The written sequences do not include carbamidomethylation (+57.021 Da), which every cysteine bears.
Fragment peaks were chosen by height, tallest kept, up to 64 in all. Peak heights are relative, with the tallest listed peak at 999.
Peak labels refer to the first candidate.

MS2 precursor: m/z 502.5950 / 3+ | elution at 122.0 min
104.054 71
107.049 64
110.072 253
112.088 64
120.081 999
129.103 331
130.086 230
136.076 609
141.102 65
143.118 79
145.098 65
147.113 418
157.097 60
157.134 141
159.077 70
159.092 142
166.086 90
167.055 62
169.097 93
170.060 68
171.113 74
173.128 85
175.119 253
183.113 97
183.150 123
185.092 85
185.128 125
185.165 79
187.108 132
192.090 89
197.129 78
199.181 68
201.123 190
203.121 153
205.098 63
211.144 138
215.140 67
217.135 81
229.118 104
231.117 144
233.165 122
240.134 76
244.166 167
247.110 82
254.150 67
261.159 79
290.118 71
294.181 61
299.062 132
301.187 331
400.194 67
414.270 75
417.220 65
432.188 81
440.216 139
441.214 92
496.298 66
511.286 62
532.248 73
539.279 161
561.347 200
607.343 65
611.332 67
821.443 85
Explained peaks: {"147.11": "y1", "244.17": "y2", "301.19": "y3", "414.27": "y4", "247.11": "b2", "432.19": "b5", "129.10": "y1-18", "130.09": "y1-17", "183.11": "b2-64", "254.15": "b3-64", "104.05": "immonium M", "120.08": "immonium F"}
ID: VM[Oxidation]AGGLDGDIFIGPK - 99%
Modifications: oxidation on M2
Formula: C67H108N16O21S
Calculated mass: 1504.7596 Da
Precursor mass error: +2.4 ppm
Bond coverage: 6 of 14
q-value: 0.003
Neutral mass: 1504.763 Da
Order not fixed by the main ion series: V1-M2, A3-G5, L6-F11

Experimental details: Organisms in this study: Caenorhabditis elegans and Homo sapiens. Digestion protease: trypsin. Mass spectrometer: Q Exactive HF. Fragmentation method: HCD.